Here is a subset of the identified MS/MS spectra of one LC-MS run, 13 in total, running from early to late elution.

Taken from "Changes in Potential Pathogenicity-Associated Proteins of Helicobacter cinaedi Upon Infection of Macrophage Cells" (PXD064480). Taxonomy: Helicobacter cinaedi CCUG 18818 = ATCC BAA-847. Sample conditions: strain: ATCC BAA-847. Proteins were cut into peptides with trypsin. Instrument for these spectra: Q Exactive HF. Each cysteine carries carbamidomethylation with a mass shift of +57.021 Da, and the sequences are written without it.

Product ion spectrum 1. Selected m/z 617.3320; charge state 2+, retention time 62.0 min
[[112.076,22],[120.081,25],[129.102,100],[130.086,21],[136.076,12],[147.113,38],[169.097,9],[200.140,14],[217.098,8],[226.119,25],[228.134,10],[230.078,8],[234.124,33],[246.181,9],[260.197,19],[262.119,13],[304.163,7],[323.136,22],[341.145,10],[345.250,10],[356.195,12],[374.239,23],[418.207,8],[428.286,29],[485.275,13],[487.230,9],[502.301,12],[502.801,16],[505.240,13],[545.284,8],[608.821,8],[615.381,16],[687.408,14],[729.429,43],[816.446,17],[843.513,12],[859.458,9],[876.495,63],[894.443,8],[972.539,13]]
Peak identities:
147.113	y1
260.197	y2
374.239	y3
502.301	y4
615.381	y5
729.429	y6
876.495	y7
502.801	y8++
230.078	b2
505.240	b4
129.102	y1-H2O
130.086	y1-NH3
485.275	y4-NH3
859.458	y7-NH3
341.145	b3-NH3
487.230	b4-H2O
608.821	p-NH3++
200.140	int NL-CO
228.134	int NL
234.124	int FN-CO
262.119	int FN
356.195	int NLQ
120.081	imm(F)
Proposed sequence: DNKFNLQNLK
Certainty: 99%
Mass error: -1.5 ppm | Bond coverage: 8 of 9 | From protein: Periplasmic protein (HCBAA847_2262, A0AAI8QHX2) | Position in protein: 159-168

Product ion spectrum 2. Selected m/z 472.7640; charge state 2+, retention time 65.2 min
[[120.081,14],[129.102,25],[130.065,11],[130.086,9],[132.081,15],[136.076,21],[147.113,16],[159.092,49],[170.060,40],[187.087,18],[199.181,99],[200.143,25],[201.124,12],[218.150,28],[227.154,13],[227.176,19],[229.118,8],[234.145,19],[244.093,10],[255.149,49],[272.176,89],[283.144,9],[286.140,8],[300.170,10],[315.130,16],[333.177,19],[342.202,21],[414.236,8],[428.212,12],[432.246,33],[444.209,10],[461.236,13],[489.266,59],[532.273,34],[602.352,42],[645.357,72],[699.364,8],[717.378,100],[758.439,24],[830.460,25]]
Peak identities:
147.113	y1
218.150	y2
333.177	y3
461.236	y4
532.273	y5
645.357	y6
758.439	y7
300.170	b2
129.102	y1-H2O
130.086	y1-NH3
201.124	y2-NH3
444.209	y4-NH3
272.176	a2
315.130	int AQD
428.212	int LAQD
159.092	imm(W)
Proposed sequence: WILAQDAK
Certainty: 99%
Mass error: +0.8 ppm | Bond coverage: 7 of 7
Probably co-isolated: LLDLGPTSK (2+), giving b2 227.176, y2 234.145, b3 342.202, y4 432.246, y5 489.266, y6 602.352, y7 717.378, y8 830.460

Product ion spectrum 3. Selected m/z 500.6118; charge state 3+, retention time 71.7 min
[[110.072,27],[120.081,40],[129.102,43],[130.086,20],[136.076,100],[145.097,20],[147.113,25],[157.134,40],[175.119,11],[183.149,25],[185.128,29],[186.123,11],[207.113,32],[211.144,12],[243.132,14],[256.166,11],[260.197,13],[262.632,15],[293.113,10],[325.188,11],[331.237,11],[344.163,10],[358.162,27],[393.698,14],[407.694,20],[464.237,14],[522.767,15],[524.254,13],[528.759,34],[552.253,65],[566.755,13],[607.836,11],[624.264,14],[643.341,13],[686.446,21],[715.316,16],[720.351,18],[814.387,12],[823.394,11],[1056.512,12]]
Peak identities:
147.113	y1
260.197	y2
331.237	y3
686.446	y6
552.253	b4
715.316	b5
358.162	b5++
814.387	b6
407.694	b6++
464.237	b7++
1056.512	b8
528.759	b8++
129.102	y1-H2O
130.086	y1-NH3
524.254	a4
157.134	int IA-CO
185.128	int IA
243.132	int IE
110.072	imm(H)
136.076	imm(Y)
Proposed sequence: EREHYVIEIALK
Certainty: 98%
Mass error: -0.5 ppm | Bond coverage: 8 of 11 | From protein: Uncharacterized protein (HCBAA847_0965, A0AAI8QGZ6) | Position in protein: 122-133

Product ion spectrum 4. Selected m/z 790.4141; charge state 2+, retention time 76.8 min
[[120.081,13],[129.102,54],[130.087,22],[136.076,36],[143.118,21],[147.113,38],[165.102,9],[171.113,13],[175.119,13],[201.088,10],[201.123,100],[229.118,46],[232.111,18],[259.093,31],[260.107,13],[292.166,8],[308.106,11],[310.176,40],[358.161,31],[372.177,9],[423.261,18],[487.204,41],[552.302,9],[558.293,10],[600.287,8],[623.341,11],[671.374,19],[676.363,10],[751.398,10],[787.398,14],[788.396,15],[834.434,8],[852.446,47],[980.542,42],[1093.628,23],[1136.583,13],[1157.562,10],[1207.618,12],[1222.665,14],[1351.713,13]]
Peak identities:
147.113	y1
310.176	y2
423.261	y3
552.302	y4
623.341	y5
751.398	y6
852.446	y7
980.542	y8
1093.628	y9
1222.665	y10
1351.713	y11
676.363	y11++
229.118	b2
358.161	b3
487.204	b4
600.287	b5
1157.562	b10
129.102	y1-H2O
130.087	y1-NH3
292.166	y2-H2O
834.434	y7-H2O
201.123	a2
201.088	int AE
259.093	int EE
372.177	int IEE
136.076	imm(Y)
Proposed sequence: DIEELKTQAELYK
Certainty: 99%
Mass error: -0.3 ppm | Bond coverage: 11 of 12 | From protein: Periplasmic protein (HCBAA847_1321, A0AAI8MNI8) | Position in protein: 81-93

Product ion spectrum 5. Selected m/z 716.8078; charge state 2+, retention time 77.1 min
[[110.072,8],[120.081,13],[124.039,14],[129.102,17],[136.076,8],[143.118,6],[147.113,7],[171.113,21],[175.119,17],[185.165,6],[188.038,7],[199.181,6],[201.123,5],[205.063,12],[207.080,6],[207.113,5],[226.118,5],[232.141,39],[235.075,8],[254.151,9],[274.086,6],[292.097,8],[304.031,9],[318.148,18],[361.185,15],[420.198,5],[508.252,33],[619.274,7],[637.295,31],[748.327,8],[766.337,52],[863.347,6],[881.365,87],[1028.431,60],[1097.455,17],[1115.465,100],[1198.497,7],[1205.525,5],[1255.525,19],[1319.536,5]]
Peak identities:
175.119	y1
232.141	y2
361.185	y3
508.252	y4
637.295	y5
766.337	y6
881.365	y7
1028.431	y8
1115.465	y9
171.113	b2
318.148	b3
748.327	y6-H2O
863.347	y7-H2O
1097.455	y9-H2O
1198.497	y10-CH4SO
1255.525	y11-CH4SO
254.151	b3-CH4SO
143.118	a2
205.063	int GM[Oxidation]
207.080	int M[Oxidation]S-CO
235.075	int M[Oxidation]S
274.086	int GM[Oxidation]S-H2O
292.097	int GM[Oxidation]S
120.081	imm(F)
Proposed sequence: LGM[Oxidation]SFDEEFEGR
Certainty: 99%
Mass error: +2.4 ppm | Bond coverage: 10 of 11 | From protein: Phosphoribosylformylglycinamidine cyclo-ligase (purM, A0AAI8QI41) | Position in protein: 199-210

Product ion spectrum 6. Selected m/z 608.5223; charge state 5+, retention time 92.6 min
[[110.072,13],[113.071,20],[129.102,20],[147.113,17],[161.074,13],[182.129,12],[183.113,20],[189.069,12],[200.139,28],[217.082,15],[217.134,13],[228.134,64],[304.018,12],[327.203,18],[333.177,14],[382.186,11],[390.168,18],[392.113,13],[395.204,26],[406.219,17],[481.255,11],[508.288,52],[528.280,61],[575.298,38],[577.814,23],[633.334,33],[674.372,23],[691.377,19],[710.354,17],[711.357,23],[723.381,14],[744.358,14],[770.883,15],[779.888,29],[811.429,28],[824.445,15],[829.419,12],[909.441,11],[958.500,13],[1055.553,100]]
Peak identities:
147.113	y1
333.177	y3
575.298	y5
674.372	y6
811.429	y7
406.219	y7++
958.500	y8
1055.553	y9
528.280	y9++
577.814	y10++
691.377	y12++
779.888	b17++
829.419	b18++
129.102	y1-H2O
633.334	y11-NH3++
770.883	b17-H2O++
200.139	int VQ-CO
217.082	int DT
228.134	int VQ
327.203	int VVQ
382.186	int PFH
481.255	int VPFH
723.381	int PFHVLE
110.072	imm(H)
Proposed sequence: GDTSSGGKKPATLETGAVVQVPFHVLEGEK
Certainty: 90%
Mass error: +1.0 ppm | Bond coverage: 10 of 29 | From protein: Elongation factor P (efp, A0AAI8MLU7) | Position in protein: 143-172

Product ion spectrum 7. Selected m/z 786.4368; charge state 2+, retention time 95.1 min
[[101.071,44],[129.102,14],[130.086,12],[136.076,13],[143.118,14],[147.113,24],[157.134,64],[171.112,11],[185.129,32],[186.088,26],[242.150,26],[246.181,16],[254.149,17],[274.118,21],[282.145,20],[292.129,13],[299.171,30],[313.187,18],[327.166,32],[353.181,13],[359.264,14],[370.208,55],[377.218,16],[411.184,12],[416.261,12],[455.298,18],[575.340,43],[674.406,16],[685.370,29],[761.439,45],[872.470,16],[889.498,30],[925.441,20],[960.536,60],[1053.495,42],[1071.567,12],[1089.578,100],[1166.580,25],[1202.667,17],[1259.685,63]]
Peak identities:
147.113	y1
246.181	y2
359.264	y3
575.340	y5
674.406	y6
761.439	y7
889.498	y8
960.536	y9
1089.578	y10
1202.667	y11
1259.685	y12
185.129	b2
313.187	b3
370.208	b4
129.102	y1-H2O
130.086	y1-NH3
872.470	y8-NH3
1071.567	y10-H2O
685.370	y13-H2O++
353.181	b4-NH3
157.134	a2
143.118	int GI-CO
171.112	int GI
186.088	int QG
242.150	int LQ
299.171	int LQG
101.071	imm(Q)
Proposed sequence: ALQGIEAQSVSELVK
Certainty: 99%
Mass error: +1.5 ppm | Bond coverage: 12 of 14 | From protein: Holliday junction branch migration complex subunit RuvA (ruvA, A0AAI8MQ75) | Position in protein: 174-188

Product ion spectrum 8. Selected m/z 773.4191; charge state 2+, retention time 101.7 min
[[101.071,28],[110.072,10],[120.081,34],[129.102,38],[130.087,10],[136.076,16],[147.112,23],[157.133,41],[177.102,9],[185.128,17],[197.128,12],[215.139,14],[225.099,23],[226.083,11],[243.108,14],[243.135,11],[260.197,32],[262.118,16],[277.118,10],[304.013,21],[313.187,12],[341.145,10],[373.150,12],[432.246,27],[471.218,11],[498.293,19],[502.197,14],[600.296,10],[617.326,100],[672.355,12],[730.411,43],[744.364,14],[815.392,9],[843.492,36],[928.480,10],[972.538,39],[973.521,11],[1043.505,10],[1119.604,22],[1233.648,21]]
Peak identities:
147.112	y1
260.197	y2
432.246	y4
617.326	y6
730.411	y7
843.492	y8
972.538	y9
1119.604	y10
1233.648	y11
185.128	b2
313.187	b3
129.102	y1-H2O
130.087	y1-NH3
600.296	y6-NH3
672.355	y12-H2O++
157.133	a2
215.139	int EL-CO
243.108	int QN
243.135	int EL
262.118	int NF
277.118	int FE
101.071	imm(Q)
120.081	imm(F)
Proposed sequence: ALQNFELIGQGDLK
Certainty: 99%
Mass error: +2.5 ppm | Bond coverage: 10 of 13 | From protein: site-specific DNA-methyltransferase (adenine-specific) (HCBAA847_2191, A0AAI8MQA0) | Position in protein: 143-156

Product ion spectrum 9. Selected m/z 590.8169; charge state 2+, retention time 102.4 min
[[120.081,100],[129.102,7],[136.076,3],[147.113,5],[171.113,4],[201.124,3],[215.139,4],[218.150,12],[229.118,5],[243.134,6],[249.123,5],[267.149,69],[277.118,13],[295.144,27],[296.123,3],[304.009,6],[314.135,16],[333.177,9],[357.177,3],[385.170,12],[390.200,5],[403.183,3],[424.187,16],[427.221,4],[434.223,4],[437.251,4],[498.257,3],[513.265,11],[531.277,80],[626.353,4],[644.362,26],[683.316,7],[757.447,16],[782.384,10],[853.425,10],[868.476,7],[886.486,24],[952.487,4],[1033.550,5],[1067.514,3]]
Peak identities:
147.113	y1
218.150	y2
333.177	y3
434.223	y4
531.277	y5
644.362	y6
757.447	y7
886.486	y8
1033.550	y9
295.144	b2
424.187	b3
129.102	y1-H2O
201.124	y2-NH3
513.265	y5-H2O
626.353	y6-H2O
868.476	y8-H2O
267.149	a2
215.139	int EI-CO
243.134	int EI
249.123	int FE-CO
277.118	int FE
296.123	int PTD-H2O
314.135	int PTD
385.170	int PTDA
390.200	int FEI
427.221	int LPTD
120.081	imm(F)
Proposed sequence: FFEILPTDAK
Certainty: 99%
Mass error: +1.4 ppm | Bond coverage: 9 of 9

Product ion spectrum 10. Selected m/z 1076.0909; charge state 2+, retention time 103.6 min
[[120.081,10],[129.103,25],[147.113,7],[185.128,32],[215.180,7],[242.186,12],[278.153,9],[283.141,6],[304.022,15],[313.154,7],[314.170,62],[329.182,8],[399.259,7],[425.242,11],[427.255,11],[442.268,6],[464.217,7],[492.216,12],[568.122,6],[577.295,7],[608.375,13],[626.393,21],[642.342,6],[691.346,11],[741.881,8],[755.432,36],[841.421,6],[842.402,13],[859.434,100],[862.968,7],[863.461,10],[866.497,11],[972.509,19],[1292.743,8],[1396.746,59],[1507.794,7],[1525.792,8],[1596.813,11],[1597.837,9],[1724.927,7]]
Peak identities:
147.113	y1
278.153	y2
464.217	y4
577.295	y5
691.346	y6
859.434	y8
972.509	y9
1396.746	y13
1525.792	y14
1596.813	y15
1724.927	y16
862.968	y16++
185.128	b2
314.170	b3
427.255	b4
626.393	b6
755.432	b7
1292.743	b12
129.103	y1-H2O
841.421	y8-H2O
842.402	y8-NH3
1507.794	y14-H2O
608.375	b6-H2O
399.259	a4
242.186	int IK
283.141	int PAN
329.182	int KAE
425.242	int PVEV
442.268	int AEIK
Proposed sequence: IAEIKAEPVEVIPANLGEMK
Certainty: 99%
Mass error: +0.7 ppm | Bond coverage: 13 of 19

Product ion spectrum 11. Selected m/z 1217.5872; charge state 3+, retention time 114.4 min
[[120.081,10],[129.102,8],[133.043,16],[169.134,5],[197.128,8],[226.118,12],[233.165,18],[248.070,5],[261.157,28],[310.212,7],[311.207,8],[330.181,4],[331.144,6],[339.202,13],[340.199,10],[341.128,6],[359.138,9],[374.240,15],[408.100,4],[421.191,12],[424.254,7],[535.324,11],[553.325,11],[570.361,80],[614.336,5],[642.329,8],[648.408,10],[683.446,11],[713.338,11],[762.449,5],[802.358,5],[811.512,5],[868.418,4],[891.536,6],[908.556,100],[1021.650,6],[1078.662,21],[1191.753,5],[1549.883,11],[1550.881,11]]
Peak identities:
374.240	y3
570.361	y5
683.446	y6
811.512	y8
908.556	y9
1021.650	y10
1078.662	y11
1191.753	y12
1549.883	y15
261.157	b2
421.191	b3
129.102	y1-H2O
891.536	y9-NH3
233.165	a2
169.134	int PV-CO
197.128	int PV
226.118	int PGA
248.070	int CS
310.212	int LPV
331.144	int CLG
339.202	int LPGA
340.199	int PNK
341.128	int CPT-H2O
359.138	int CPT
408.100	int CSC
424.254	int PVLN
535.324	int PGALPV
642.329	int PTCLGL
713.338	int PNKNVC
120.081	imm(F)
133.043	imm(C(cam))
1550.881	y15 13C
Proposed sequence: IFCSCATSFGEEPNKNVCPTCLGLPGALPVLNK
Certainty: 90%
Mass error: -0.1 ppm | Bond coverage: 11 of 32 | From protein: Truncated aspartyl/glutamyl-tRNA amidotransferase subunit B (HCBAA847_1919, A0AAI8MKD5) | Position in protein: 22-54

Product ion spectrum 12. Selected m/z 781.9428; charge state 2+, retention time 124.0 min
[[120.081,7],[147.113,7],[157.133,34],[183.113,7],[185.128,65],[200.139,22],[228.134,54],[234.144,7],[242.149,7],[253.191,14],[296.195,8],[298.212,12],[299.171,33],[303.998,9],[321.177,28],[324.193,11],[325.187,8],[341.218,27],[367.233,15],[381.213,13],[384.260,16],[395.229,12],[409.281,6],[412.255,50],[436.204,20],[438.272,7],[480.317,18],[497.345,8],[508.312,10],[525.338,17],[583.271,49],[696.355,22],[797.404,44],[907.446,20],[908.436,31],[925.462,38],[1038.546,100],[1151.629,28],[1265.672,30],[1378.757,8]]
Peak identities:
147.113	y1
234.144	y2
321.177	y3
436.204	y4
583.271	y5
696.355	y6
797.404	y7
925.462	y8
1038.546	y9
1151.629	y10
1265.672	y11
1378.757	y12
185.128	b2
298.212	b3
412.255	b4
525.338	b5
907.446	y8-H2O
908.436	y8-NH3
395.229	b4-NH3
508.312	b5-NH3
157.133	a2
384.260	a4
497.345	a5
200.139	int LN-CO
228.134	int LN
242.149	int LQ
299.171	int ALN
341.218	int LNI
120.081	imm(F)
Proposed sequence: IALNILQTIFDSSK
Certainty: 99%
Mass error: -0.3 ppm | Bond coverage: 12 of 13 | From protein: Guanosine-pyrophosphohydrolase (spoT, A0AAI8QFH6) | Position in protein: 495-508

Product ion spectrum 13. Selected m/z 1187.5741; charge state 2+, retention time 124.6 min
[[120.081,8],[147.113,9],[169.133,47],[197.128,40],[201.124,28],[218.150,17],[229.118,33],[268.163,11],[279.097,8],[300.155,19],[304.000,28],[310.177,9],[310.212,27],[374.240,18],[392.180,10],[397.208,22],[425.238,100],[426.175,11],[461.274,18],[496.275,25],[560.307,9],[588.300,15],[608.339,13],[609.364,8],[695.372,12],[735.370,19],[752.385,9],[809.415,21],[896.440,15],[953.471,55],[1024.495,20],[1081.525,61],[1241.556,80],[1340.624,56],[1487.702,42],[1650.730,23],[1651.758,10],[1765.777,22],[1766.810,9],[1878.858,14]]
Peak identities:
147.113	y1
218.150	y2
374.240	y4
461.274	y5
608.339	y6
695.372	y7
752.385	y8
809.415	y9
896.440	y10
953.471	y11
1024.495	y12
1081.525	y13
1241.556	y14
1340.624	y15
1487.702	y16
1765.777	y18
1878.858	y19
229.118	b2
300.155	b3
397.208	b4
496.275	b5
609.364	b6
1766.810	b18
735.370	y8-NH3
201.124	a2
169.133	int PV-CO
197.128	int PV
268.163	int APV
279.097	int DY
310.212	int PVL
392.180	int LDY
425.238	int PVLD
588.300	int PVLDY
120.081	imm(F)
Proposed sequence: DLAPVLDYFVCGAGSGGSFSGVAK
Certainty: 99%
Mass error: +1.1 ppm | Bond coverage: 20 of 23 | From protein: cysteine synthase (cysK_1, A0AAI8MLZ8) | Position in protein: 170-193